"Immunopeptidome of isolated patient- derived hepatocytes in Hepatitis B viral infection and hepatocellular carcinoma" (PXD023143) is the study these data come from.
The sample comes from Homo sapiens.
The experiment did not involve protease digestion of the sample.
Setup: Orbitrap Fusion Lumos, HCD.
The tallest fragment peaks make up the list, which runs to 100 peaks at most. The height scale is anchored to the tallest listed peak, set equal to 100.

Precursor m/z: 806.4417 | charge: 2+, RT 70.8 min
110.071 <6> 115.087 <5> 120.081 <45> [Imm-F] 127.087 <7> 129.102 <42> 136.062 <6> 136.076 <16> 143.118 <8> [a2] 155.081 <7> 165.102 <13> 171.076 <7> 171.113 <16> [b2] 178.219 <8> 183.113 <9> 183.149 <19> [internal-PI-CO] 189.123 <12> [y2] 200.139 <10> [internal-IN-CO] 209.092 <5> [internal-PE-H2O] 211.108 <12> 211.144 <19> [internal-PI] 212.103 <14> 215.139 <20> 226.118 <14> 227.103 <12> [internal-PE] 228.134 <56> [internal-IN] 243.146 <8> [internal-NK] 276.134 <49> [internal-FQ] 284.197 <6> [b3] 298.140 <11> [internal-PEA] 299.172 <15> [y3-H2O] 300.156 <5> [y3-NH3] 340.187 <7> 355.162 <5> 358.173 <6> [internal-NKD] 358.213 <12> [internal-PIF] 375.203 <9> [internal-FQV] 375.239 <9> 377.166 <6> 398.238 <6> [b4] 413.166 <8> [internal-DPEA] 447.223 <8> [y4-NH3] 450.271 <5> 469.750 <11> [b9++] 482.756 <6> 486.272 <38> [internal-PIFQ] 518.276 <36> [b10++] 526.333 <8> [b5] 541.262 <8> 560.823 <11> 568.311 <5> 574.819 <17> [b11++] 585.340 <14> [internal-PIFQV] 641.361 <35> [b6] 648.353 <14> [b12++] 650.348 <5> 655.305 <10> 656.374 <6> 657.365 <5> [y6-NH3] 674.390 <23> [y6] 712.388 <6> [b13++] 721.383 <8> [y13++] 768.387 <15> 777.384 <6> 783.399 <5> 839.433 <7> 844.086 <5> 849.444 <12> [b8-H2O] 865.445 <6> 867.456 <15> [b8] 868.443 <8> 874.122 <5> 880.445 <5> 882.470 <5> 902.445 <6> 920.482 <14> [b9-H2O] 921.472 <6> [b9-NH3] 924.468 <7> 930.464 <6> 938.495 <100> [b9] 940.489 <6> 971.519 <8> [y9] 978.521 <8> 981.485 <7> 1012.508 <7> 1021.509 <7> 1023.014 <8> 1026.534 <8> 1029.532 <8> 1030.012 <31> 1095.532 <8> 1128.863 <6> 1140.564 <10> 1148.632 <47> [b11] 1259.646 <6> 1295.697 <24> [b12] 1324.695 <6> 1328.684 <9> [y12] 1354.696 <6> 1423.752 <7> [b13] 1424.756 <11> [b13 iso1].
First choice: VAINKDPEAPIFQVA [confident]
Calculated mass: 1610.8668 Da; Matched intensity: 63%; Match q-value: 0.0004; Precursor neutral mass: 1610.869 Da; Order not fixed by the main ion series: V1-A2, P7-E8, V14-A15